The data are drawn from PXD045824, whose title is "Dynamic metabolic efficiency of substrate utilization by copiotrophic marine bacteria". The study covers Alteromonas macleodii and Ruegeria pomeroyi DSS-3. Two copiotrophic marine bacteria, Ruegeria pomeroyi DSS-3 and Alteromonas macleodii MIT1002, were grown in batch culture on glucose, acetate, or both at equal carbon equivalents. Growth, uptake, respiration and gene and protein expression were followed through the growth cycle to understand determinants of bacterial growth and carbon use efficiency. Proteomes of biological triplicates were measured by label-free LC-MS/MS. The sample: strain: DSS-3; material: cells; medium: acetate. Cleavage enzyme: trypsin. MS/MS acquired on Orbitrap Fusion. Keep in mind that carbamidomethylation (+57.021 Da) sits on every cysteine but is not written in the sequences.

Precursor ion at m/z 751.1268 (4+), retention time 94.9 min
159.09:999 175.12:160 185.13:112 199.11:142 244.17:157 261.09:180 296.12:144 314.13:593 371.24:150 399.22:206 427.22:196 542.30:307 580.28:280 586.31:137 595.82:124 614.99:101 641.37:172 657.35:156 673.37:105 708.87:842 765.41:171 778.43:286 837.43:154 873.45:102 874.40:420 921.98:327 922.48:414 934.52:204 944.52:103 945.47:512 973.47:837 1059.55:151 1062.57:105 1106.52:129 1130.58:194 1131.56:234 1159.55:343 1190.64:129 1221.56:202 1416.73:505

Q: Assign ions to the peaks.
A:
175.12	y1
371.24	y3
542.30	y5
641.37	y6
778.43	y7
934.52	y9
1062.57	y10
1190.64	y12
595.82	y12^2+
1416.73	y14
708.87	y14^2+
765.41	y15^2+
873.45	y17^2+
921.98	y18^2+
614.99	y18^3+
586.31	b5
657.35	b6
874.40	b8
973.47	b9
1159.55	b10
580.28	b10^2+
945.47	a9
1131.56	a10
199.11	internal PT
296.12	internal PTD-H2O
314.13	internal PTD
427.22	internal PTDL
159.09	W immonium
922.48	y18^2+ M+1

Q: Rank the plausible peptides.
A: RVACVACGVWPTDLPEGAQGVHVGNPVR - 0.99